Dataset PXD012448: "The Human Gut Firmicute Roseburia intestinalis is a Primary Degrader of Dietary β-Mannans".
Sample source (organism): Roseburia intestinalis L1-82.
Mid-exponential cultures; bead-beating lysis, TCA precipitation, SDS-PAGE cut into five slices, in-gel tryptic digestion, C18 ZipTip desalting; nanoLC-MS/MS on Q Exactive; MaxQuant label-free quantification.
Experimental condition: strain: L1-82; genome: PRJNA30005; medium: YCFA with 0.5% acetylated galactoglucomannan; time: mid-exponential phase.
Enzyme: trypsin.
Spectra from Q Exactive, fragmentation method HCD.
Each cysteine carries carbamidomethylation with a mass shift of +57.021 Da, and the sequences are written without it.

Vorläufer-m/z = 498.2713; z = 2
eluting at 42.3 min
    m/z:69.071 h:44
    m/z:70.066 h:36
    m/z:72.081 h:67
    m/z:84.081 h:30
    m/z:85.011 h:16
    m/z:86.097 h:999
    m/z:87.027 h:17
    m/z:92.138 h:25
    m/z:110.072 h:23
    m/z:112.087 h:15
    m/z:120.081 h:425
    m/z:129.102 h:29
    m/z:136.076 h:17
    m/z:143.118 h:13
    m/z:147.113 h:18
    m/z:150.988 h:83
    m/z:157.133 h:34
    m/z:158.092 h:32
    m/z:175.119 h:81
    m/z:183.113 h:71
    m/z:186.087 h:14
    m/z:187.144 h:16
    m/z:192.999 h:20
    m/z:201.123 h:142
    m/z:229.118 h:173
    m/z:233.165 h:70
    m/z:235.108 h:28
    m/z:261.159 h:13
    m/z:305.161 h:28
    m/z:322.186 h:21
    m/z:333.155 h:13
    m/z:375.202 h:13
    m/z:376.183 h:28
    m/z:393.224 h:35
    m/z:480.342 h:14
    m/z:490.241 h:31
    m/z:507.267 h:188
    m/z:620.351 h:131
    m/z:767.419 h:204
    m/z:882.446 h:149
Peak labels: 175.119 = y1 +R; 322.186 = y2 +F; 393.224 = y3 +A; 507.267 = y4 +N; 620.351 = y5 +I; 767.419 = y6 +F; 882.446 = y7 +D; 229.118 = b2 +ID; 376.183 = b3 +F; 158.092 = y1-NH3; 305.161 = y2-NH3; 490.241 = y4-NH3; 201.123 = a2; 186.087 = int. NA; 233.165 = int. FI-CO; 261.159 = int. FI; 333.155 = int. NAF; 375.202 = int. FIN; 86.097 = imm. L/I; 112.087 = imm. R-NH3; 120.081 = imm. F
Candidate peptides: {"IDFINAFR": "confident, 99%"}
Modified residues: none
Formula: C47H70N12O12
Calculated monoisotopic mass: 994.5236 Da
Precursor error: +4.4 ppm
Share of listed intensity explained: 82%
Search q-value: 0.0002
From protein: Autolytic lysozyme (lyc, C7G8M6)
Taxon: Roseburia intestinalis
Measured neutral mass: 994.528 Da
Order not fixed by the main ion series: none